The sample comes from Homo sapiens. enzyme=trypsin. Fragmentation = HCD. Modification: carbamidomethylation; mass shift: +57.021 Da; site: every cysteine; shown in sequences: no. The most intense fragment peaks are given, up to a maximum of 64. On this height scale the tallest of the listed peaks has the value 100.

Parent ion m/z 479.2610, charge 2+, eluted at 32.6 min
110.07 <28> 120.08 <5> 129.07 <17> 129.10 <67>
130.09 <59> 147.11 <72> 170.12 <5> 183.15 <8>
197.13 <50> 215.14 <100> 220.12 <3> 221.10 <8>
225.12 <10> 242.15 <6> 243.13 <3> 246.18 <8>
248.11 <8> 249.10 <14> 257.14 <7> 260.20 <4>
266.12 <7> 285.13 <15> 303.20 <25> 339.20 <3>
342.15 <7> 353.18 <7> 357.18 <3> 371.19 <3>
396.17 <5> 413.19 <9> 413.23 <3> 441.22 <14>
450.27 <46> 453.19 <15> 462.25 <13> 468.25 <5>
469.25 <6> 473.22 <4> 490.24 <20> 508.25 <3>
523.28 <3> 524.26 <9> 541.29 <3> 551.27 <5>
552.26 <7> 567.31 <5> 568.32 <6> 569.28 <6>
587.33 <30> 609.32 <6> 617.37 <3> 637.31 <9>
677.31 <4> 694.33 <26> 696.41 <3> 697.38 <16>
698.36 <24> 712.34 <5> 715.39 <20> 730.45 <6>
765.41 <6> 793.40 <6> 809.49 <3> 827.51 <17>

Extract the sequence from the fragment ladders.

With m/z 479.2610 and charge 2+, the precursor has a neutral mass of 956.507 Da.

Starting from water plus a proton (19.018), the y series reads from the C-terminus:
y1 147.11: +128.09 = K
y2 246.18: +99.07 = V
y3 303.20: +57.02 = G
y4 450.27: +147.07 = F
y5 587.33: +137.06 = H
y6 715.39: +128.06 = Q
Delta mass, final y ion to intact peptide (MH+): 242.12 = possibly E + L/I, or K + N

The b-ion series, read from the N-terminus, with a start of 1.007 (one proton):
b2 243.13: +242.12 = possibly E + L/I, or K + N
b3 371.19: +128.06 = Q
b4 508.25: +137.06 = H
b6 712.34: +204.09 = possibly F + G
Subtract the last b ion from the whole peptide (MH+, less water): 227.16 = possibly K + V

Partial sequence: <gap 242.12>QHFGVK.

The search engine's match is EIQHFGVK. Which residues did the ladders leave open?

EI weighs 242.127, for the gap of 242.12.
Its calculated mass is 956.508 Da, and the precursor gives 956.507.

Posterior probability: 99%
Fragment annotation:
ion	m/z
a2	215.14
y1	147.11
y1-H2O	129.10
y1-NH3	130.09
y4	450.27
y5	587.33
Imm-H	110.07
b6-H2O	694.33
y3	303.20
y6-NH3	698.36
b4-H2O	490.24
y6	715.39
int. HF	285.13
int. HFGV	441.22
b2-H2O	225.12
b5-H2O	637.31
int. QHF	413.19
y2	246.18
int. HFG	342.15
int. HF-CO	257.14
b3-H2O	353.18
int. QH	266.12
int. IQ	242.15
b7-H2O	793.40
Imm-F	120.08
b6	712.34
b3	371.19
b2	243.13
b4	508.25